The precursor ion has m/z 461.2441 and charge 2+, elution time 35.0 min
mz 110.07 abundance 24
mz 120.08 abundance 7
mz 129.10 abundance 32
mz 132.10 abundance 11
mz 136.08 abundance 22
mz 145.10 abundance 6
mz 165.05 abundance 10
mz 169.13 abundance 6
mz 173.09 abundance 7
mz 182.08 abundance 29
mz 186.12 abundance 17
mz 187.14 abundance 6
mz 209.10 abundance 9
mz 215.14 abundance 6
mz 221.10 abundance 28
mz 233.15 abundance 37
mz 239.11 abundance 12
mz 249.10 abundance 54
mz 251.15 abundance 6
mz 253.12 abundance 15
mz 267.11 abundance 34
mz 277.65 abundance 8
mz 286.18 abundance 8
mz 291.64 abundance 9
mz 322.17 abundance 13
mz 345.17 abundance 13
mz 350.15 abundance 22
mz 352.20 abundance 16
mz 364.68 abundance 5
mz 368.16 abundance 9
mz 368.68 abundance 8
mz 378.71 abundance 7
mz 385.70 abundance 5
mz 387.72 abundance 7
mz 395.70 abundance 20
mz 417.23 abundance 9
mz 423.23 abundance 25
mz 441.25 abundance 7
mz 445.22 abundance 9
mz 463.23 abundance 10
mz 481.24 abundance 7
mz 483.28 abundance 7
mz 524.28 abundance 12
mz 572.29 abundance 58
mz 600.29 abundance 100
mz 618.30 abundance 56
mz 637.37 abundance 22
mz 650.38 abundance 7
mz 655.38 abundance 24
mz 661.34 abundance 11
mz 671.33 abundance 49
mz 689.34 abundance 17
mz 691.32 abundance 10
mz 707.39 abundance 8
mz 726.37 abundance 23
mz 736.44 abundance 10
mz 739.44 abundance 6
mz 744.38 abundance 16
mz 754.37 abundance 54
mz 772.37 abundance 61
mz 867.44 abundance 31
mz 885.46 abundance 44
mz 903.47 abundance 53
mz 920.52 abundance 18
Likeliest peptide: EHTLHATL [very strong]
Precursor error: +2.2 ppm
Share of listed intensity explained: 53%
Backbone bonds with an ion: 6 of 7
Protein: Nephrocystin-4 (NPHP4, O75161)
Protein's organism: Homo sapiens
Precursor neutral mass: 920.474 Da
Residues whose order the peaks leave open: E1-H2
Assigned peaks: [(132.10, "y1"), (233.15, "y2"), (441.25, "y4"), (655.38, "y6"), (267.11, "b2"), (368.16, "b3"), (481.24, "b4"), (618.30, "b5"), (689.34, "b6"), (345.17, "b6²⁺"), (395.70, "b7²⁺"), (215.14, "y2-H2O"), (286.18, "y3-H2O"), (423.23, "y4-H2O"), (637.37, "y6-H2O"), (387.72, "y7-H2O²⁺"), (249.10, "b2-H2O"), (350.15, "b3-H2O"), (463.23, "b4-H2O"), (600.29, "b5-H2O"), (671.33, "b6-H2O"), (772.37, "b7-H2O"), (239.11, "a2"), (661.34, "a6"), (145.10, "internal AT-CO"), (173.09, "internal AT"), (209.10, "internal HA"), (251.15, "internal LH"), (352.20, "internal HTL"), (110.07, "H immonium")]

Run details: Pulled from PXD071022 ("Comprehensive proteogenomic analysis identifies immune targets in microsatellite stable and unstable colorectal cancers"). Organism(s): Homo sapiens. Digestion enzyme: none used. The instrument in this experiment was Orbitrap Ascend.